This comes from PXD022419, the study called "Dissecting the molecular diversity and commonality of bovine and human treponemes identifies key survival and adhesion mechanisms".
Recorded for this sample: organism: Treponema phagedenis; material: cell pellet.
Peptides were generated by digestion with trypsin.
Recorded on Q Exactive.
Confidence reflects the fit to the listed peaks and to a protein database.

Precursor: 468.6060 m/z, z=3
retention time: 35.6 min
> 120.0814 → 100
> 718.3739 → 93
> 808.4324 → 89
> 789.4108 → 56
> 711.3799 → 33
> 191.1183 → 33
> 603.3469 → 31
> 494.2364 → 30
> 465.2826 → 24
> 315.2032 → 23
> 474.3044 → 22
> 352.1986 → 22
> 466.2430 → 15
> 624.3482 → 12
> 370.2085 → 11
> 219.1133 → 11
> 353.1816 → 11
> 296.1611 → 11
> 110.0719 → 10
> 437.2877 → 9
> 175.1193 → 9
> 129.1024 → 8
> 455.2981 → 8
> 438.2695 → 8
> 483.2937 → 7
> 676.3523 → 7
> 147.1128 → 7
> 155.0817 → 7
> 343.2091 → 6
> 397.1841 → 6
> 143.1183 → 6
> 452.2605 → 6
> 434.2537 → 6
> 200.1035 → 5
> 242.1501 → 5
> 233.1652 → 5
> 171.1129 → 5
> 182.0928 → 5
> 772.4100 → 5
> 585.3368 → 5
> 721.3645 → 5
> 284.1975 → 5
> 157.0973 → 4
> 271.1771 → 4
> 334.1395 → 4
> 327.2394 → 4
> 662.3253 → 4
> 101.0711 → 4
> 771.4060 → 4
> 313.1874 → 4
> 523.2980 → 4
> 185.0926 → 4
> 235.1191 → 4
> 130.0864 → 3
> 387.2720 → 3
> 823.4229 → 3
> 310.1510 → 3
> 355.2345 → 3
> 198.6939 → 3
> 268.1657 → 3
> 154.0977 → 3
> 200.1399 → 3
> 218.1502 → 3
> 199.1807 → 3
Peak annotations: 147.1128 -> y1, 218.1502 -> y2, 315.2032 -> y3, 452.2605 -> y4, 523.2980 -> y5, 624.3482 -> y6, 711.3799 -> y7, 808.4324 -> y8, 200.1035 -> b2, 313.1874 -> b3, 370.2085 -> b4, 483.2937 -> b5, 129.1024 -> y1-18, 130.0864 -> y1-17, 200.1399 -> y2-18, 434.2537 -> y4-18, 182.0928 -> b2-18, 296.1611 -> b3-17, 352.1986 -> b4-18, 353.1816 -> b4-17, 465.2826 -> b5-18, 101.0711 -> a1, 455.2981 -> a5, 242.1501 -> int. ALG, 284.1975 -> int. LGI, 310.1510 -> int. TAH, 355.2345 -> int. ALGI, 397.1841 -> int. STAH, 494.2364 -> int. PSTAH, 110.0719 -> immonium H
Assignment: QALGIIPSTAHPAK
Match confidence: secure, 99%
Molecular formula: C63H106N18O18
Mass error: +2.1 ppm
Matched intensity: 43%
Observed mass: 1402.796 Da
Residues the ladder does not order: Q1-A2
Looks chimeric with: FADESVIR [z=2] - 175.1193 -> y1, 219.1133 -> b2, 334.1395 -> b3, 387.2720 -> y3, 474.3044 -> y4, 603.3469 -> y5, 718.3739 -> y6, 789.4108 -> y7